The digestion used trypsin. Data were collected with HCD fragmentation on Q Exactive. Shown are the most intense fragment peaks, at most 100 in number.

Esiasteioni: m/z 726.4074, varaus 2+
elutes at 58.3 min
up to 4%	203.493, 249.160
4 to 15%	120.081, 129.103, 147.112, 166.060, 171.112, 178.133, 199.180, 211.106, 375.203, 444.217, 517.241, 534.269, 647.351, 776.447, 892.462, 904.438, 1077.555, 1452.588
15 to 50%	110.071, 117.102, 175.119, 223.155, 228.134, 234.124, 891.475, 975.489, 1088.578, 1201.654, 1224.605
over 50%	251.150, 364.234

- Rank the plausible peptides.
  1) LHLIAQELPFDR (very strong)

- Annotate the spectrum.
  110.071 [immonium H], 120.081 [immonium F], 175.119 [y1], 223.155 [a2], 251.150 [b2], 364.234 [b3], 444.217 [y7-NH3++], 517.241 [y4-NH3], 534.269 [y4], 647.351 [y5], 975.489 [y8], 1088.578 [y9], 1201.654 [y10]

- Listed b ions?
  b2 and b3.

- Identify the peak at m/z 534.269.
  The m/z 534.269 peak is y4, meaning the last 4 residues (PFDR), charge 1+.

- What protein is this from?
  Exocyst complex component 5 (EXOC5, O00471), residues 166 to 177.